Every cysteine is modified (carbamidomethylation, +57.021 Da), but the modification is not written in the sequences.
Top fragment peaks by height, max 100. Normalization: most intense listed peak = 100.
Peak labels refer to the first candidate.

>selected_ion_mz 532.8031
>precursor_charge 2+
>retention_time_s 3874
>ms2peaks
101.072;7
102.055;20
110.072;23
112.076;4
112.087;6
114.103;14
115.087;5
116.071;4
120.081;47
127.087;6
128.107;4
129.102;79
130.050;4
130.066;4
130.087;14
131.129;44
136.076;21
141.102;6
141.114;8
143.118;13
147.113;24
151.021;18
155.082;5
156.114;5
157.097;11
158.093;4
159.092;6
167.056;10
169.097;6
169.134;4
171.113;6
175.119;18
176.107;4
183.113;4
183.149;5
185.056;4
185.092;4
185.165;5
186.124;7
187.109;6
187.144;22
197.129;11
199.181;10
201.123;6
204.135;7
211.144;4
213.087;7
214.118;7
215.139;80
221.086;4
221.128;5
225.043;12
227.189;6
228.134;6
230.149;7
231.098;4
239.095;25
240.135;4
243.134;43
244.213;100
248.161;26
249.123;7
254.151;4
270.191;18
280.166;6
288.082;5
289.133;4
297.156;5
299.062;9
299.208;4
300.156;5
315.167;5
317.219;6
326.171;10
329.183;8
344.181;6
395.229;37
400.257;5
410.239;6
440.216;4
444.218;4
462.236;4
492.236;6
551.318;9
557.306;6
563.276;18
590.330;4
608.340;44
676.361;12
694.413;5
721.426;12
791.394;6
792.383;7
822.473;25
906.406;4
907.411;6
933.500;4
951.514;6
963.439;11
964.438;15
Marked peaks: [(147.113, "y1"), (248.161, "y2"), (395.229, "y3"), (551.318, "y5"), (608.340, "y6"), (721.426, "y7"), (822.473, "y8"), (951.514, "y9"), (243.134, "b2"), (344.181, "b3"), (129.102, "y1-H2O"), (130.087, "y1-NH3"), (230.149, "y2-H2O"), (590.330, "y6-H2O"), (933.500, "y9-H2O"), (326.171, "b3-H2O"), (215.139, "a2"), (214.118, "int(GGV)"), (228.134, "int(LGG)"), (329.183, "int(TLGG)"), (102.055, "Imm-E"), (120.081, "Imm-F")]
Suggested sequence: IETLGGVFTK
Reliability: 0.99
Formula: C49H81N11O15
Precursor mass error: +0.3 ppm
Intensity explained: 42%
Residues whose order the peaks leave open: G6-V7

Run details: Sampled organism(s): Homo sapiens. The technique used to fragment the peptides was HCD.